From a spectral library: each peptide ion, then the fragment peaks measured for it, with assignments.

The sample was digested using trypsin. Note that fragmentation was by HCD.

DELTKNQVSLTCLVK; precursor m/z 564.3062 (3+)
157.061 4
172.060 3
173.129 10 internal SL-CO
181.061 18
187.053 5
187.144 4 internal LT-CO
199.071 11
201.123 6 internal SL
215.139 5 internal LT
217.081 69 a2
230.150 9 internal TK
243.109 6 internal NQ
245.060 3
245.076 66 b2
246.181 10 y2
300.137 4 internal LTC-H2O
318.148 7 internal LTC
342.177 4 internal NQV
354.176 4
358.161 10 b3
359.691 5
361.218 3
382.221 4 y7^2
387.169 11
401.207 3
405.179 4 internal SLTC
406.694 3 b7-NH3^2
415.206 20 b7^2
442.229 3
450.742 13
456.231 4 b8-NH3^2
457.277 4 internal LTKN
459.208 5 b4
462.274 9 y4
464.739 13 b8^2
472.253 4 internal TKNQ
474.302 3
490.268 5
499.251 3 b9-H2O^2
500.252 6
508.256 6 b9^2
518.262 4
552.626 3
558.299 10 parent-H2O^3
585.335 6
599.324 3
616.856 13 y11^2
647.961 5
658.867 6 y12-NH3^2
667.378 47 y12^2
676.404 20 y6
697.648 4
701.345 6 b6
714.914 3 y13-H2O^2
715.410 6 y13-NH3^2
718.374 5
723.919 65 y13^2
763.346 4
763.436 100 y7
812.373 4 b7-NH3
829.402 33 b7
862.506 13 y8
928.472 5 b8
1104.605 9 y10
How sure: 99%

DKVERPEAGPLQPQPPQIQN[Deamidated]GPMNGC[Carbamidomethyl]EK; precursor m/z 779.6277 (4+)
152.056 21
155.081 6 internal GP
168.065 12
186.076 9
198.123 11
204.086 32
209.091 8
212.139 10
226.118 48 b2-H2O
323.170 28 internal PQP
366.138 6
418.174 12 y7^2
418.669 6
436.254 10 internal PLQP
479.722 6
491.749 8 b9^2
493.206 11 y4
515.937 9 b14^3
540.273 7 b10^2
548.286 7 b15^3
564.313 10 internal PLQPQ
568.227 8 y10^2
582.821 9
596.817 17 b11^2
605.332 9
607.249 7 y5
608.232 9
623.326 9 b17^3
652.341 7
660.847 72 b12^2
661.018 15 b18^3
679.339 13 internal PPQIQN[Deamidated]
703.703 11 b19^3
709.372 6 b13^2
717.885 8
764.889 6 b14-NH3^2
773.402 100 b14^2
775.124 7 parent-H2O^4
775.369 13 parent-NH3^4
775.624 16 parent-NH3^4 M+1
776.847 6 y14-H2O^2
777.339 11 y14-NH3^2
785.850 75 y14^2
835.340 10 y7
836.332 10
892.361 19 y8
898.903 8
934.484 27 b17^2
982.490 13 b9
991.026 14 b18^2
1007.390 29 y9
1031.607 26
1077.572 6
1118.423 14 y10-NH3
1135.445 14 y10
1141.079 6 b21^2
1164.632 7 a11
1192.627 9 b11
1248.527 7 y11
1320.685 19 b12
1473.646 6 y13
1545.791 7 b14
1570.694 7 y14
1571.685 10 y14 M+1
How sure: 99%